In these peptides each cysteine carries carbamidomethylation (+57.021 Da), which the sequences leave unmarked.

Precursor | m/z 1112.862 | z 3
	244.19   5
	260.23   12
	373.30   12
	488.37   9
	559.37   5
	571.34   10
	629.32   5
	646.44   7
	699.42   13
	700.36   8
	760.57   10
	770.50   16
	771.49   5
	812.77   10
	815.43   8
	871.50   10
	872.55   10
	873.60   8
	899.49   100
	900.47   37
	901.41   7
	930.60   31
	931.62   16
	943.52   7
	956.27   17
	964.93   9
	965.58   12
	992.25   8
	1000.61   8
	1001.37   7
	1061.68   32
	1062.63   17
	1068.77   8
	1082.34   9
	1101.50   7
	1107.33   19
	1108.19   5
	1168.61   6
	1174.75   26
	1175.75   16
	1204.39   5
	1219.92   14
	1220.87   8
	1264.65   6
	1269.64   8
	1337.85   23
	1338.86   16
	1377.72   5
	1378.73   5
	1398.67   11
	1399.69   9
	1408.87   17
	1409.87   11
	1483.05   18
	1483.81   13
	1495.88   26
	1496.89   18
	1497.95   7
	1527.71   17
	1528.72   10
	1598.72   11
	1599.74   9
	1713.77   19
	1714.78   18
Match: [Formyl]-QREEQAEPDGTEEADKSAYLMGLNSADLLK
Probability: 0.90
Theoretical neutral mass: 3335.5463 Da
Share of listed intensity explained: 81%
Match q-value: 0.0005
Protein: Myosin-7 (MYH7, P12883)
Precursor neutral mass: 3335.564 Da
Fragment assignments: 260.23 y2, 373.30 y3, 488.37 y4, 559.37 y5, 571.34 b4, 646.44 y6, 699.42 b5, 760.57 y7, 770.50 b6, 771.49 b6 iso1, 812.77 y15++, 871.50 a7, 899.49 b7, 900.47 b7 iso1, 930.60 y9, 931.62 y9 iso1, 964.93 b17++, 1000.61 b18++, 1061.68 y10, 1062.63 y10 iso1, 1082.34 b19++, 1107.33 precursor-H2O+++, 1168.61 b10, 1174.75 y11, 1175.75 y11 iso1, 1204.39 b21++, 1219.92 y23++, 1269.64 b11, 1337.85 y12, 1338.86 y12 iso1, 1398.67 b12, 1399.69 b12 iso1, 1408.87 y13, 1409.87 y13 iso1, 1483.05 b27++, 1495.88 y14, 1496.89 y14 iso1, 1527.71 b13, 1528.72 b13 iso1, 1598.72 b14, 1599.74 b14 iso1, 1713.77 b15, 1714.78 b15 iso1

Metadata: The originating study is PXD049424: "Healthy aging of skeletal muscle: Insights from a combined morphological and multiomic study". The material is from Homo sapiens. The digestion used trypsin. Instrument: Orbitrap Fusion Lumos (fragmentation by HCD). The fragment scans are low resolution (about ±0.5 m/z).